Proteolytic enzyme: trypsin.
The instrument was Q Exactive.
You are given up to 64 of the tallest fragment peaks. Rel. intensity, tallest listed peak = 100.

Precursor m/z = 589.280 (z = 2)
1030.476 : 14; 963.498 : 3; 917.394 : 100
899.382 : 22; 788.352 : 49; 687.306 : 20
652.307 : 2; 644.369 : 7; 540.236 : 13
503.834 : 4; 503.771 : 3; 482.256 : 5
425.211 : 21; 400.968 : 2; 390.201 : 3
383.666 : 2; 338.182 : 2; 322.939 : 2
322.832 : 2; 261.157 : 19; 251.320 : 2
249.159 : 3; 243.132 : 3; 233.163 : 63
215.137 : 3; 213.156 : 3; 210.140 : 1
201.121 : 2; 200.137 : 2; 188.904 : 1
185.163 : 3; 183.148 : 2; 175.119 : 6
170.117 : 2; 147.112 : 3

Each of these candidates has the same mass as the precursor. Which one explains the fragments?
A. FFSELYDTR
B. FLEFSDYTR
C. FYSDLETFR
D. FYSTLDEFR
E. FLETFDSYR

Candidate E. b and y ions matched to peaks: 2 for A, 6 for B, 2 for C, 2 for D and 10 for E.

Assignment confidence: firm, 99%
Peaks accounted for:
175.119,y1
338.182,y2
425.211,y3
540.236,y4
687.306,y5
788.352,y6
917.394,y7
1030.476,y8
261.157,b2
390.201,b3
899.382,y7-H2O
233.163,a2
215.137,int. LE-CO
243.132,int. LE